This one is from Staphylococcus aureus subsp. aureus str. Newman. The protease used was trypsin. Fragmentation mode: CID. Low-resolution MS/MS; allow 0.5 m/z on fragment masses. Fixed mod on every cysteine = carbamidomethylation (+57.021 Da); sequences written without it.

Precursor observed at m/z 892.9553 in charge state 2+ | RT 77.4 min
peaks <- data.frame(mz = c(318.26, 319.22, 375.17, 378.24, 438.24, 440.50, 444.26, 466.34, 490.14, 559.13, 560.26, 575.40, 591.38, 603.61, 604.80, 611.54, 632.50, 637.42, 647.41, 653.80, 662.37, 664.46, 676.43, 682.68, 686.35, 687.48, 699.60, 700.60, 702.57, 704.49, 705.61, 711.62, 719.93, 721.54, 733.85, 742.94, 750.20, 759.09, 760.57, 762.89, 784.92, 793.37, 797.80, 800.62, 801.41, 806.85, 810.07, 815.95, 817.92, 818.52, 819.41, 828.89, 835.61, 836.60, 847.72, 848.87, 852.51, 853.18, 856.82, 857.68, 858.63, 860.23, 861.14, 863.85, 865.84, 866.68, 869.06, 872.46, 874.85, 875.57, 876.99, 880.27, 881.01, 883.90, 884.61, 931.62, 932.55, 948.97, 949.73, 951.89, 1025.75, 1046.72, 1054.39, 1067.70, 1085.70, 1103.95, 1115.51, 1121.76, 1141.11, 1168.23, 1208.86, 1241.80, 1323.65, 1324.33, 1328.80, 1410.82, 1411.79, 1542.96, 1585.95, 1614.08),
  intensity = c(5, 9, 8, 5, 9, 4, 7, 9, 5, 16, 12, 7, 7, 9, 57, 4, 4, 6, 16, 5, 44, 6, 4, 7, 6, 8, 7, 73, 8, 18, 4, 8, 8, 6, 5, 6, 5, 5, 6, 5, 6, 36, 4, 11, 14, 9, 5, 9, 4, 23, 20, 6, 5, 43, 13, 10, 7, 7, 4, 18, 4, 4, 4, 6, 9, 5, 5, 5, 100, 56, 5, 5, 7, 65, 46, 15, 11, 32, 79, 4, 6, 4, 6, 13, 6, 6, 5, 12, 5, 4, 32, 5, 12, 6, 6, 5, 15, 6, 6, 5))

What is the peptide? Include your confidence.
{"QAFDDSGDLK(+8)PYTIAK(+8)": "99%"}

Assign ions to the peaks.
{"440.50": "y(4)", "603.61": "y(5)", "700.60": "y(6)", "836.60": "y(7)", "949.73": "y(8)", "1121.76": "y(10)", "1208.86": "y(11)", "604.80": "y(11) 2+", "1323.65": "y(12)", "662.37": "y(12) 2+", "1585.95": "y(14)", "793.37": "y(14) 2+", "664.46": "b(6)", "721.54": "b(7)", "1085.70": "b(10)", "815.95": "b(15) 2+", "1046.72": "y(9)-H2O", "444.26": "b(4)-H2O", "647.41": "b(6)-NH3", "704.49": "b(7)-NH3", "1067.70": "b(10)-H2O", "1328.80": "b(12)-NH3", "1542.96": "b(14)-NH3", "319.22": "a(3)", "818.52": "b(8)-H2O or y(7)-H2O", "931.62": "b(9)-H2O or y(8)-H2O", "883.90": "prec-H2O 2+", "705.61": "b(7)-NH3 13C"}

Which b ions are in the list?
b6, b7, b10 and b15.

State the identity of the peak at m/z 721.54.
The peak at m/z 721.54 is b(7): the first 7 residues (QAFDDSG), charge 1+.